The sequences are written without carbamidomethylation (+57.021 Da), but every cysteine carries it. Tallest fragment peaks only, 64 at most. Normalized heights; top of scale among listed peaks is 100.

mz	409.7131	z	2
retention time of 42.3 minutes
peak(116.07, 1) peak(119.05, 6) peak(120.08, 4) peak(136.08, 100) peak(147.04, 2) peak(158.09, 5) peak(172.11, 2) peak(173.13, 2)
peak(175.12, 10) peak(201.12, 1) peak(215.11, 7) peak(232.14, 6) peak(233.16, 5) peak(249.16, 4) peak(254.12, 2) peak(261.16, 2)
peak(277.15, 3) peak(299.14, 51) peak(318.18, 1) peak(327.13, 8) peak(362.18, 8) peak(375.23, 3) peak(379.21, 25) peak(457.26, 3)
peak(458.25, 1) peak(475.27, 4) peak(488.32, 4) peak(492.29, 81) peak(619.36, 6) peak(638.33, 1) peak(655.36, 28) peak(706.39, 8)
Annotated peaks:
- y1 +R, 175.12
- y2 +G, 232.14
- y3 +F, 379.21
- y4 +L, 492.29
- y5 +Y, 655.36
- b2 +YY, 327.13
- y1-NH3, 158.09
- y2-NH3, 215.11
- y3-NH3, 362.18
- y4-NH3, 475.27
- y5-NH3, 638.33
- a2, 299.14
- int. LF-CO, 233.16
- int. YL-CO, 249.16
- int. LF, 261.16
- int. YL, 277.15
- int. LFG, 318.18
- imm. F, 120.08
- imm. Y, 136.08
Candidate: YYLFGR, probability 99%
Molecular formula: C41H55N9O9; Error: -0.8 ppm; Explained intensity: 89%; Bonds covered: 5 of 5; Source protein: Nuclear inhibitor of protein phosphatase 1 (PPP1R8, Q12972); Organism: Homo sapiens; Observed mass: 817.412 Da

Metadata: The sample derives from Homo sapiens. The protein sample was treated with trypsin for digestion. How were the ions fragmented? By HCD.